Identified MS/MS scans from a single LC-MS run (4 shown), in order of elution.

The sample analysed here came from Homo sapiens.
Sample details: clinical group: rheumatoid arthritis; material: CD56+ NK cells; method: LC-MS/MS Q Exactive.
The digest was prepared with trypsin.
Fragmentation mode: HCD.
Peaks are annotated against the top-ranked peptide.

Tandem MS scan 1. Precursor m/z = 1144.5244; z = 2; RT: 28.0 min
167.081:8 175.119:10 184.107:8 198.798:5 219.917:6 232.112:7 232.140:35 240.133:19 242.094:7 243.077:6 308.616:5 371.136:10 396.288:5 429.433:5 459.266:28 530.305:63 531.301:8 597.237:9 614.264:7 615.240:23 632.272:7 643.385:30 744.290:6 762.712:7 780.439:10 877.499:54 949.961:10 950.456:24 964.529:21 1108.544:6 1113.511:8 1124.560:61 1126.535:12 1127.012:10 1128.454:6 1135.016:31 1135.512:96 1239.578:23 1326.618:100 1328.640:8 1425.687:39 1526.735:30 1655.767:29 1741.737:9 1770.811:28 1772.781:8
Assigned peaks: 175.119 is y1 +R | 232.140 is y2 +G | 459.266 is y4 +NI | 530.305 is y5 +A | 643.385 is y6 +I | 780.439 is y7 +H | 877.499 is y8 +P | 964.529 is y9 +S | 1124.560 is y10 +C(+57.02) | 1239.578 is y11 +D | 1326.618 is y12 +S | 1425.687 is y13 +V | 1526.735 is y14 +T | 1655.767 is y15 +E | 1770.811 is y16 +D | 949.961 is y17²⁺ +K | 632.272 is b5 | 242.094 is b2-H2O | 243.077 is b2-NH3 | 371.136 is b3-H2O | 614.264 is b5-H2O | 615.240 is b5-NH3 | 744.290 is b6-NH3 | 232.112 is a2 | 1135.016 is prec-H2O²⁺ | 1135.512 is prec-NH3²⁺ | 950.456 is y17²⁺ 13C
Candidate: QMEKDETVSDC(+57.02)SPHIANIGR with an M+1 precursor (0.90)
Mods: carbamidomethylation on C11; Molecular formula: C92H151N29O35S2; Protein match: F-actin-capping protein subunit beta (CAPZB, P47756)

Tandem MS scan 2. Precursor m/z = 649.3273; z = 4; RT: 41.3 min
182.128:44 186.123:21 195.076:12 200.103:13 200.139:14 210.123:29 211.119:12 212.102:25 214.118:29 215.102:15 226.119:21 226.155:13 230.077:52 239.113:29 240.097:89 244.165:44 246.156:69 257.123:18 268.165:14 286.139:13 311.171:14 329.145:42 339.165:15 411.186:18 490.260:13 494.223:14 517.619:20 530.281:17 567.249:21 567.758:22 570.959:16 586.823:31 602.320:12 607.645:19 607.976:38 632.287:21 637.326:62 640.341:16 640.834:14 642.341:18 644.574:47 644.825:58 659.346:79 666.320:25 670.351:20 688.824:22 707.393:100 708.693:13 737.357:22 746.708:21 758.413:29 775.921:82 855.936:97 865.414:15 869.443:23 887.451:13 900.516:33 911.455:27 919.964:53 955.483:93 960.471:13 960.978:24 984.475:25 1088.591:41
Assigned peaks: 246.156 is y2 +AR | 530.281 is y9²⁺ | 586.823 is y10²⁺ +L | 707.393 is y12²⁺ +IQ | 775.921 is y13²⁺ +H | 517.619 is y13³⁺ | 855.936 is y14²⁺ +C(+57.02) | 570.959 is y14³⁺ | 919.964 is y15²⁺ +Q | 955.483 is y16²⁺ +A | 637.326 is y16³⁺ | 670.351 is y17³⁺ +V | 746.708 is y19³⁺ +DN | 257.123 is b2 +QQ | 911.455 is y15-NH3²⁺ | 239.113 is b2-H2O | 240.097 is b2-NH3 | 339.165 is b3-NH3 | 567.249 is b5-H2O | 666.320 is b6-H2O | 737.357 is b7-H2O | 865.414 is b8-H2O | 644.574 is prec-H2O⁴⁺ | 644.825 is prec-NH3⁴⁺ | 186.123 is int. NV-CO | 200.103 is int. AQ | 214.118 is int. NV | 215.102 is int. VD | 230.077 is int. DN | 329.145 is int. VDN
Candidate: QQVDNVAQC(+57.02)HIQLAQSLREEAR with an M+1 precursor (0.90)
Mods: carbamidomethylation on C9; Molecular formula: C106H177N37O37S; Protein match: Proline-serine-threonine phosphatase-interacting protein 2 (PSTPIP2, Q9H939)

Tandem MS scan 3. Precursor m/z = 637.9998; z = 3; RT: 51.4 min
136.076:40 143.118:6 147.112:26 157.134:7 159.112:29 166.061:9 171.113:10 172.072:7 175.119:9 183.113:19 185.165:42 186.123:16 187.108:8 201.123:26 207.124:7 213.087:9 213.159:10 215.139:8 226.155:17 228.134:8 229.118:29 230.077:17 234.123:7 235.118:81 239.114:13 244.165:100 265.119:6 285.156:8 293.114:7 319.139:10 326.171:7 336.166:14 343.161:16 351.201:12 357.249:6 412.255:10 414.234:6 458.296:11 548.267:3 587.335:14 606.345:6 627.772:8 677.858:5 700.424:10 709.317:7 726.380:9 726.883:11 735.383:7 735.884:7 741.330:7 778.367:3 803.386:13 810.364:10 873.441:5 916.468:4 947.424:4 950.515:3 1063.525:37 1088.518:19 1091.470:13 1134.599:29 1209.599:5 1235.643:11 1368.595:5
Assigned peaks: 147.112 is y1 +K | 244.165 is y2 +P | 357.249 is y3 +L | 458.296 is y4 +T | 587.335 is y5 +E | 700.424 is y6 +I | 950.515 is y8 +SY | 1134.599 is y10 +PS | 1235.643 is y11 +T | 735.383 is y13²⁺ +PH | 229.118 is b2 +LD | 343.161 is b3 +N | 226.155 is y2-H2O | 677.858 is y12-H2O²⁺ | 726.380 is y13-H2O²⁺ | 201.123 is a2 | 336.166 is int. PHT | 548.267 is int. PSSYI | 136.076 is imm(Y) | 726.883 is y13-H2O²⁺ 13C | 735.884 is y13²⁺ 13C
Candidate: LDNVPHTPSSYIETLPK with an M+1 precursor (0.90)
Mods: none; Molecular formula: C86H135N21O28; Protein match: Nucleosome assembly protein 1-like 4 (NAP1L4, Q99733)

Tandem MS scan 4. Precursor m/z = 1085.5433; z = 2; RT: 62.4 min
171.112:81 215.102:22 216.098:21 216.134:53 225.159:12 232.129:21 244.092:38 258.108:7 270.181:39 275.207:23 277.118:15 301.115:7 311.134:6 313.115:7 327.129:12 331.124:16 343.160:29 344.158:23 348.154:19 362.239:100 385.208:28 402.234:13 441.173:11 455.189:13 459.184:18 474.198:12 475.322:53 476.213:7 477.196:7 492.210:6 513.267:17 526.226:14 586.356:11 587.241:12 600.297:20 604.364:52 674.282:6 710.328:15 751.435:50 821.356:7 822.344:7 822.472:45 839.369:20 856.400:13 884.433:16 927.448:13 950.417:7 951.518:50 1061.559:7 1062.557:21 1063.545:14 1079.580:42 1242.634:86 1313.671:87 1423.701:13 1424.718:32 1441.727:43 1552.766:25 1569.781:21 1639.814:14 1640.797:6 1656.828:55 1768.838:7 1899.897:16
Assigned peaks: 275.207 is y2 +KK | 362.239 is y3 +S | 475.322 is y4 +I | 604.364 is y5 +E | 751.435 is y6 +F | 822.472 is y7 +A | 951.518 is y8 +E | 1079.580 is y9 +Q | 1242.634 is y10 +Y | 1313.671 is y11 +A | 1441.727 is y12 +Q | 1569.781 is y13 +Q | 1656.828 is y14 +S | 1899.897 is y16 +DQ | 171.112 is b2 +GI | 270.181 is b3 +V | 385.208 is b4 +D | 513.267 is b5 +Q | 600.297 is b6 +S | 927.448 is b9 +QQA | 586.356 is y5-H2O | 1061.559 is y9-H2O | 1062.557 is y9-NH3 | 1423.701 is y12-H2O | 1424.718 is y12-NH3 | 1552.766 is y13-NH3 | 884.433 is y15-NH3²⁺ | 215.102 is int. VD | 216.098 is int. QS | 216.134 is int. SK | 244.092 is int. DQ | 258.108 is int. QE | 277.118 is int. FE | 313.115 is int. DQS-H2O | 331.124 is int. DQS | 343.160 is int. VDQ | 344.158 is int. QSQ | 348.154 is int. EAF | 459.184 is int. DQSQ | 476.213 is int. QEAF | 477.196 is int. EAFE | 492.210 is int. AYQE
Candidate: GIVDQSQQAYQEAFEISKK with an M+1 precursor (0.90)
Mods: none; Molecular formula: C95H149N25O33; Protein match: 14-3-3 protein zeta/delta (YWHAZ, P63104)